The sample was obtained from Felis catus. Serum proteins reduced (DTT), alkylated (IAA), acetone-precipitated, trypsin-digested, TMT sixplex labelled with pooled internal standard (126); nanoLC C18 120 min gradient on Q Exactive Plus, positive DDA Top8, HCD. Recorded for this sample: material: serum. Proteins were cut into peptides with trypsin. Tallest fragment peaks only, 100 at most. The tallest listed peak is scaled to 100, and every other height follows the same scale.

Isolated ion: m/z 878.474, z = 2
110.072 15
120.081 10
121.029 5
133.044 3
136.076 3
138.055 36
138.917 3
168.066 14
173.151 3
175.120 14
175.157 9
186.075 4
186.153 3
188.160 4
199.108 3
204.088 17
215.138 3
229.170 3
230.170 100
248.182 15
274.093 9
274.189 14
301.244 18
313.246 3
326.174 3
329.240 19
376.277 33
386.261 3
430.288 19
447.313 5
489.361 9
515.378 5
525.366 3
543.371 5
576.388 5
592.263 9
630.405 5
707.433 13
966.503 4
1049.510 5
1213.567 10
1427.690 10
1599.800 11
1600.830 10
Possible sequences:
#1 [TMT6plex]-VTISC[Carbamidomethyl]SGDMSLK[TMT6plex]: 99%
Modifications: a TMT 6/10/11-plex tag on the N-terminus, carbamidomethylation on C5 and a TMT 6/10/11-plex tag on K12
Elemental formula: C68[13C]8H132N16[15N]2O24S2
Monoisotopic mass: 1754.9312 Da
Intensity explained: 54%
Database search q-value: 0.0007
From protein: Complement component C7 (C7, A0ABI7YWA4)
Position in protein: 705-716
Protein's organism: Felis catus
What each peak is:
y1 376.28
y2 489.36
y3 576.39
y4 707.43
y7 966.50
y9 1213.57
y11 1427.69
b1 329.24
b2 430.29
b3 543.37
b4 630.41
b8 1049.51
b3-H2O 525.37
a1 301.24
a3 515.38
immonium C(cam) 133.04
intact tag 230.17